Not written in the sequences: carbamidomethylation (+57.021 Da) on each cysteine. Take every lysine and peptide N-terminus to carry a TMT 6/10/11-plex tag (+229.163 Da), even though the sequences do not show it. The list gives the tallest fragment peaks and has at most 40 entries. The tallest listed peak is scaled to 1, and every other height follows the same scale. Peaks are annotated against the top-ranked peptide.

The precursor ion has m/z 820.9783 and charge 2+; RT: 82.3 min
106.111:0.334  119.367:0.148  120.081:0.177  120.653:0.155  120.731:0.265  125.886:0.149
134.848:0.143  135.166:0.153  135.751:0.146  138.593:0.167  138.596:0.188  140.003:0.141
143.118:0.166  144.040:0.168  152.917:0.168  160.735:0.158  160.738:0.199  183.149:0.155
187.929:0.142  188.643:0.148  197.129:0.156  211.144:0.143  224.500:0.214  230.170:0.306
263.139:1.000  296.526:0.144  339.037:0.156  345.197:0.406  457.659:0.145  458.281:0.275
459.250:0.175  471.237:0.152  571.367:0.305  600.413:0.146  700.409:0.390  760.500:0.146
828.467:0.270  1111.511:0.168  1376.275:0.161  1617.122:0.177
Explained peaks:
263.139: y2
345.197: b1
700.409: b4
230.170: whole tag
571.367: b3
458.281: b2
828.467: b5
120.081: immonium F
Ranking:
1. DLIEQVGAIPLPF 0.99
Molecular formula: C75[13C]4H126N15[15N]O21
Matched intensity: 37%
Backbone bonds with an ion: 6 of 12
From protein: Cleavage and polyadenylation specificity factor subunit 4 (Clp, Q9VPT8)
Protein positions: 18-30
Organism: Drosophila melanogaster
Neutral mass: 1639.942 Da
Termini: one end was not made by the enzyme
Stretches of unproven order: V6-L11, P12-F13

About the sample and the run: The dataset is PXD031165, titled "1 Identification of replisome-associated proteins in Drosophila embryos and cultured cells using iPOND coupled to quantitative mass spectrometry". The sample originates from Drosophila melanogaster. EdU pulse (about 10 min) or thymidine chase (30 min), formaldehyde fixation, click biotinylation, streptavidin capture; trypsin digestion, TMT10plex labelling, MudPIT LC-MS/MS on Exploris 480 (embryos) or Q Exactive HF (S2 cells), Proteome Discoverer search results. The sample: material: whole embryos; time: 3-5 h after egg laying (post-MZT); extract: iPOND streptavidin pull-down of EdU-labelled nascent chromatin; multiplexed conditions: EdU pulse and thymidine chase replicates. Protease for the digest: trypsin. The fragmentation method was HCD.